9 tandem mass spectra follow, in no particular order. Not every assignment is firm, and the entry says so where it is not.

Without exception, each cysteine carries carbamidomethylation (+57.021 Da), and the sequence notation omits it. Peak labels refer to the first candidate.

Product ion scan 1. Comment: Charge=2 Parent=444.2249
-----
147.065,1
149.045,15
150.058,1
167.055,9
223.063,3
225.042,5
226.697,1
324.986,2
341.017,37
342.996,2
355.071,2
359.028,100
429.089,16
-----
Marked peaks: 150.058 is y1
Assignment: NPWVQIM 45%

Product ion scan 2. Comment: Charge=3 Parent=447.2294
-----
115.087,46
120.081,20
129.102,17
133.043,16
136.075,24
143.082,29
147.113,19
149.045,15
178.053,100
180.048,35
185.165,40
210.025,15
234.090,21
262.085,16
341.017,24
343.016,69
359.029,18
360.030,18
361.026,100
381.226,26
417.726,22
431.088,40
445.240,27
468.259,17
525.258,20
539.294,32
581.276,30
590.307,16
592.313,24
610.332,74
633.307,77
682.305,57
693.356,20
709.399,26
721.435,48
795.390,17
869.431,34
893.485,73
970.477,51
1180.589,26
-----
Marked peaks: 115.087 is a2, 129.102 is y1-H2O, 133.043 is imm. C(cam), 143.082 is b2, 147.113 is y1, 381.226 is y3, 468.259 is y4, 539.294 is y5, 590.307 is y11-H2O++, 610.332 is y6, 709.399 is y7, 869.431 is y8, 970.477 is y9, 1180.589 is y11-NH3
Assignment: AAQVTCVAASPHK 99%
Molecular formula: C56H94N18O18S
Backbone bonds with an ion: 9 of 12

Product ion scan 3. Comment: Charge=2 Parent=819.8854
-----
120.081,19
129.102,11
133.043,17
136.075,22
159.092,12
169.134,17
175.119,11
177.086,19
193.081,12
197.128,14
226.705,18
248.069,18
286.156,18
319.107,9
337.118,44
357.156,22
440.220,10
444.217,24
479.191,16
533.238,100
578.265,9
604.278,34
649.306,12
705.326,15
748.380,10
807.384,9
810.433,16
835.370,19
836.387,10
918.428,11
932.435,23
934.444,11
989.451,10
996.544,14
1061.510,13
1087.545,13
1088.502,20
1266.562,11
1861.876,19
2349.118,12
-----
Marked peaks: 133.043 is imm. C(cam), 136.075 is imm. Y, 159.092 is imm. W, 169.134 is int(PV-CO), 177.086 is y2, 197.128 is int(PV), 248.069 is int(CS), 286.156 is b2, 319.107 is y3-H2O, 337.118 is y3, 479.191 is int(WYE), 533.238 is y5, 578.265 is b4, 604.278 is y6, 705.326 is y7, 807.384 is a6, 835.370 is b6, 934.444 is b7, 1061.510 is y10
Assignment: VWYEWAVTAPVCSA 99%
Molecular formula: C77H107N17O21S
Backbone bonds with an ion: 8 of 13

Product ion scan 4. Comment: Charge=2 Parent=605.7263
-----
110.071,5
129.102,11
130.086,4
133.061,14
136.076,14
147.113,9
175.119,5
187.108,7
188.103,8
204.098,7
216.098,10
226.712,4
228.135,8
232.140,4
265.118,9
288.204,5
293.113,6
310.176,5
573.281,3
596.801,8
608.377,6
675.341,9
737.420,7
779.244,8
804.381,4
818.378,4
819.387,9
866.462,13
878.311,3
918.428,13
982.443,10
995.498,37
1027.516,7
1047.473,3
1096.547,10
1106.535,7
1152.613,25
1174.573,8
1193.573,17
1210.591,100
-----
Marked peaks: 133.061 is y1, 204.098 is y2, 779.244 is b7, 878.311 is b8
Assignment: QCCGTDGVEAN 75%

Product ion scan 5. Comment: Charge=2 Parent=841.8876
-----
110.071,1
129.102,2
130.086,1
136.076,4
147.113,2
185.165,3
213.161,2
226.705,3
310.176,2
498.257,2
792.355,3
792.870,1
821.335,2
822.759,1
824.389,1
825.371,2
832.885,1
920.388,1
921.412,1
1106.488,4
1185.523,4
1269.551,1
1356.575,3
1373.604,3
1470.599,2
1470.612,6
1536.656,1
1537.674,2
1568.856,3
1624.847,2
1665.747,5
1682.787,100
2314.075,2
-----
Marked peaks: 129.102 is y1-H2O, 130.086 is y1-NH3, 136.076 is imm. Y, 147.113 is y1, 185.165 is a2, 213.161 is b2, 310.176 is y2, 498.257 is y4, 792.355 is y13++, 821.335 is y7, 832.885 is precursor-H2O++, 920.388 is y8, 1106.488 is y9, 1185.523 is b10, 1269.551 is y10, 1356.575 is y11, 1373.604 is b12, 1470.612 is y12, 1536.656 is b13
Assignment: VLNSYWVGEDSTYK and a sodium ion in place of a proton (+21.982 Da), position not fixed by the fragments 90%

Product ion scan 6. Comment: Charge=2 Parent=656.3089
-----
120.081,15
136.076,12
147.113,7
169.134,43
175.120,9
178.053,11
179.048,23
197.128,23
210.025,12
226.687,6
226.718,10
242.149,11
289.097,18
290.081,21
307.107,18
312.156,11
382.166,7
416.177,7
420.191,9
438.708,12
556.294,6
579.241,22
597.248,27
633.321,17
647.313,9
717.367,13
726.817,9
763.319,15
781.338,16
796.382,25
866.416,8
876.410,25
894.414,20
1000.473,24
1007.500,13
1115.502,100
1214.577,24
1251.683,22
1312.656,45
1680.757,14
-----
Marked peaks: 120.081 is imm. F, 136.076 is imm. Y, 169.134 is a2, 175.120 is y1, 197.128 is b2, 312.156 is b3, 633.321 is y5, 647.313 is precursor-H2O++, 796.382 is y6, 1000.473 is y8, 1115.502 is y9, 1214.577 is y10
Assignment: PVDGFYTEEVR 90%
Molecular formula: C59H86N14O20
Backbone bonds with an ion: 6 of 10

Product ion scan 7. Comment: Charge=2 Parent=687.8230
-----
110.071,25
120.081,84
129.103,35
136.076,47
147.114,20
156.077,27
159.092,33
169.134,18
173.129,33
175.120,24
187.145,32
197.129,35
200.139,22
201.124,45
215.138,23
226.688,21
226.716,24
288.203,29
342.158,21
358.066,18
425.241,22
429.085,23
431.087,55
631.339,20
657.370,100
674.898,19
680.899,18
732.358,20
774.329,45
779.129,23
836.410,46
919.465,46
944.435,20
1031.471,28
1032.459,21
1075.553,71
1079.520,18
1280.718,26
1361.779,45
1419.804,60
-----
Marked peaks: 110.071 is imm. H, 156.077 is y1, 159.092 is imm. W, 187.145 is a2, 197.129 is b2-H2O, 215.138 is b2, 342.158 is y2, 774.329 is y6, 944.435 is y8, 1031.471 is y9
Assignment: LTESGLSMVDWH 99%
Molecular formula: C60H91N15O20S
Backbone bonds with an ion: 6 of 11

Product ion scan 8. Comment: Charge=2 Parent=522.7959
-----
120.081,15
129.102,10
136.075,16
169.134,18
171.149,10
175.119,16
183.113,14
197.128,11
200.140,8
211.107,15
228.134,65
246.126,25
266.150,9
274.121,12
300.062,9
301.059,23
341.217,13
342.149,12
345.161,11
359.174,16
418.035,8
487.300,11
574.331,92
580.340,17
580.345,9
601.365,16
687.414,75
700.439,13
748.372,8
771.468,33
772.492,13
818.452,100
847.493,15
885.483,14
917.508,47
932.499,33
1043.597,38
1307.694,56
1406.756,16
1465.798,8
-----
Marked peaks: 175.119 is y1, 246.126 is a2, 274.121 is b2, 345.161 is b3, 601.365 is y5, 700.439 is y6, 771.468 is y7
Assignment: CLAVVEVVR 70%

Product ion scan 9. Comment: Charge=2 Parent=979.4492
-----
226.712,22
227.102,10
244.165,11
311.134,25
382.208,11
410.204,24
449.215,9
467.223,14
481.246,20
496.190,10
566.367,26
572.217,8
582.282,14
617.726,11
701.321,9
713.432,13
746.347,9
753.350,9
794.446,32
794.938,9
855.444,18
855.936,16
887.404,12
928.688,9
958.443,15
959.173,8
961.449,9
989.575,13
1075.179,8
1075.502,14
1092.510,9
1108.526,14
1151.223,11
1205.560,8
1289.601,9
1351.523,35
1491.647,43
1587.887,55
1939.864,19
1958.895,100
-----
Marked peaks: 449.215 is b5-H2O, 467.223 is b5, 701.321 is y5, 887.404 is y6, 958.443 is y7, 1491.647 is y12
Assignment: PPGSQPDYSAAWAEYYR 85%
Molecular formula: C90H120N22O28
Backbone bonds with an ion: 4 of 16

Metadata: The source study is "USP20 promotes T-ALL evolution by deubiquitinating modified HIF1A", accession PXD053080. Sample origin: Homo sapiens. Digestion of the proteins employed trypsin. The peptides were measured on Orbitrap Exploris 480. Peaks come from MaxQuant's processed lists, in which most multiply charged fragments are given as 1+.